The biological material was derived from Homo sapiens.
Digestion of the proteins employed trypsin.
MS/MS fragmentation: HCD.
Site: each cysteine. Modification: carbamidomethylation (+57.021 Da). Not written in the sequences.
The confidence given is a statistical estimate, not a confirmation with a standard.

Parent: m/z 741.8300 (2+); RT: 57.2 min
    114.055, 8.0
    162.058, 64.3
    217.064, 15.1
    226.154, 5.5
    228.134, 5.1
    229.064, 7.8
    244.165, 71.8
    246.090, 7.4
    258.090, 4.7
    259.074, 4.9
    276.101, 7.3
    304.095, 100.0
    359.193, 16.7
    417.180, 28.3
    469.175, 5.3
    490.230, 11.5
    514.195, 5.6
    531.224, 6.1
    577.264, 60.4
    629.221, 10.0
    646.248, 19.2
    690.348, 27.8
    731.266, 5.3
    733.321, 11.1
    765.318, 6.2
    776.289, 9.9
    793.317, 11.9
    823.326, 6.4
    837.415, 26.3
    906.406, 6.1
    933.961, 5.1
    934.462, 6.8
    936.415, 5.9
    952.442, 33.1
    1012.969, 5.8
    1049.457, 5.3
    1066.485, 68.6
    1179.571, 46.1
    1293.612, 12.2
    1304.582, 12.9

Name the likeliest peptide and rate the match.
- [+42.0106]-M[+15.9949]NLNDFISMDPK: 99%

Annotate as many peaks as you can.
a1 162.058
y2-18 226.154
internal NL 228.134
y2 244.165
a2 276.101
b2 304.095
y3 359.193
b3 417.180
y4 490.230
b4-17 514.195
b4 531.224
y5 577.264
b5-17 629.221
b5 646.248
y6 690.348
p-17(2+) 733.321
a6 765.318
b6-17 776.289
b6 793.317
y7 837.415
b7 906.406
y8 952.442
y9-17 1049.457
y9 1066.485
y10 1179.571
y11 1293.612